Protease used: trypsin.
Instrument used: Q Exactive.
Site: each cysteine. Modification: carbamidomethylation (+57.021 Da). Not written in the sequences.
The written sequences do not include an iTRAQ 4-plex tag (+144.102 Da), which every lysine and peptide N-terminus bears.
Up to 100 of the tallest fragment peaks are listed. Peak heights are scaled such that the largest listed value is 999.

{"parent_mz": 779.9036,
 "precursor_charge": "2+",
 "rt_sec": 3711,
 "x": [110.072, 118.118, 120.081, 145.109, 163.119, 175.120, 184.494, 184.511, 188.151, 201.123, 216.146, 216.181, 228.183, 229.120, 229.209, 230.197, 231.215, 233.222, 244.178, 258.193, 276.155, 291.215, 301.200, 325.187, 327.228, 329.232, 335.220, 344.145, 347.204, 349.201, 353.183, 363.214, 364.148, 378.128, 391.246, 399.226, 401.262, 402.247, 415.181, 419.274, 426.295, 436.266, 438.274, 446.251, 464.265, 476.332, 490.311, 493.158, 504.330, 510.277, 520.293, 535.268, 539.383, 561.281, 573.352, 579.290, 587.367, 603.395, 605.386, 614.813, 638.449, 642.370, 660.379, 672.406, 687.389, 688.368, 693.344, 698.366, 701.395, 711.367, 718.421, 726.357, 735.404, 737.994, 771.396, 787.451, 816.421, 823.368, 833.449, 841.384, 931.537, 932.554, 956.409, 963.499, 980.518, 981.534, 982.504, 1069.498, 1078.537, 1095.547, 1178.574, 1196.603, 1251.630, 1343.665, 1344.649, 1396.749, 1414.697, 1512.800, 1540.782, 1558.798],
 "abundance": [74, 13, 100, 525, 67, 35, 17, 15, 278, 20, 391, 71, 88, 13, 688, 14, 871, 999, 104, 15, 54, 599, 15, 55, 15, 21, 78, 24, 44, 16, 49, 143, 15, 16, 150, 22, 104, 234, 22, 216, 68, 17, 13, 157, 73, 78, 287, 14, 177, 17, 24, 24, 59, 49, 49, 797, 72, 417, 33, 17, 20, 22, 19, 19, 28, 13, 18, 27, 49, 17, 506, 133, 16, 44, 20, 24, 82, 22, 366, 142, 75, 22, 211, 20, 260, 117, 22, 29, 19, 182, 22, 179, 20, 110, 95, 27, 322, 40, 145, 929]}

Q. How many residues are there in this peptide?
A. 11 residues in total.

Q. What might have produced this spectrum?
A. AFTDFN[+0.9840]DLAQK [firm]

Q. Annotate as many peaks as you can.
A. 120.081 -> imm(F) | 145.109 -> intact tag | 188.151 -> a_1 | 201.123 -> DL-CO internal | 216.146 -> b_1 | 229.120 -> DL internal | 291.215 -> y_1 | 335.220 -> a_2 | 344.145 -> N[+0.9840]DL internal | 363.214 -> b_2 | 364.148 -> FTD internal | 378.128 -> DFN[+0.9840] internal | 401.262 -> y_2-H2O | 402.247 -> y_2-NH3 | 415.181 -> N[+0.9840]DLA internal | 419.274 -> y_2 | 436.266 -> a_3 | 446.251 -> b_3-H2O | 464.265 -> b_3 | 490.311 -> y_3 | 493.158 -> DFN[+0.9840]D internal | 561.281 -> b_4-H2O | 579.290 -> b_4 | 603.395 -> y_4 | 698.366 -> a_5 | 701.395 -> y_5-NH3 | 718.421 -> y_5 | 726.357 -> b_5 | 771.396 -> precursor-NH3²⁺ | 816.421 -> y_6-NH3 | 823.368 -> b_6-H2O | 833.449 -> y_6 | 841.384 -> b_6 | 956.409 -> b_7 | 963.499 -> y_7-NH3 | 980.518 -> y_7 | 1069.498 -> b_8 | 1095.547 -> y_8 | 1178.574 -> y_9-H2O | 1196.603 -> y_9 | 1343.665 -> y_10 | 1558.798 -> precursor

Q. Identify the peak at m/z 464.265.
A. mz=464.265; ion=b_3; description=the first 3 residues (AFT), charge 1+